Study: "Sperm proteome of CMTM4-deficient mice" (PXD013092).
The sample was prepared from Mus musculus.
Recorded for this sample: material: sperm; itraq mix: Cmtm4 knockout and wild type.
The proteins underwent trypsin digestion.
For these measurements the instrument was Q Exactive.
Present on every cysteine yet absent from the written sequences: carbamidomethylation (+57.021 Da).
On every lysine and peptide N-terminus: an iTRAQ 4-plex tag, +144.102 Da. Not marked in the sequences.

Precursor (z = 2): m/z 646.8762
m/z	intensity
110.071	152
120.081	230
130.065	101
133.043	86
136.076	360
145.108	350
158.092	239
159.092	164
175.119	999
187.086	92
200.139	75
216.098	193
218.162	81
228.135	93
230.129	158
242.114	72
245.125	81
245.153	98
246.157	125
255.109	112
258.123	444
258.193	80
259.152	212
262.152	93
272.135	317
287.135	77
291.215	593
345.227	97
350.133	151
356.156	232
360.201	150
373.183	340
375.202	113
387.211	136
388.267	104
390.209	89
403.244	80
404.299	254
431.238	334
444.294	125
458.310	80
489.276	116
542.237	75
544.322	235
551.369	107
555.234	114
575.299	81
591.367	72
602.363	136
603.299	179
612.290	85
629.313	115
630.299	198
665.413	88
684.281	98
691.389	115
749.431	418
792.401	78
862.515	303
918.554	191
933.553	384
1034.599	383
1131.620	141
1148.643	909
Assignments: 120.08: immonium F | 145.11: whole tag | 158.09: y1-NH3 | 175.12: y1 | 245.13: y2-NH3 | 259.15: b1 | 262.15: y2 | 360.20: b2 | 375.20: int FIN | 403.24: a3 | 431.24: b3 | 489.28: y4 | 544.32: b4 | 602.36: y5 | 691.39: b5 | 749.43: y6 | 862.52: y7 | 933.55: y8 | 1034.60: y9
Leading candidate: NTAIFINISR (0.99)
PTMs: only the fixed ones | Chemical formula: C55[13C]3H97N16[15N]O16 | Calculated monoisotopic mass: 1291.7370 Da | Precursor error: +0.6 ppm | Cleavages seen: 8 of 9 | Source protein: Glyoxylate reductase/hydroxypyruvate reductase (Grhpr, Q91Z53) | Taxon: Mus musculus | Precursor neutral mass: 1291.738 Da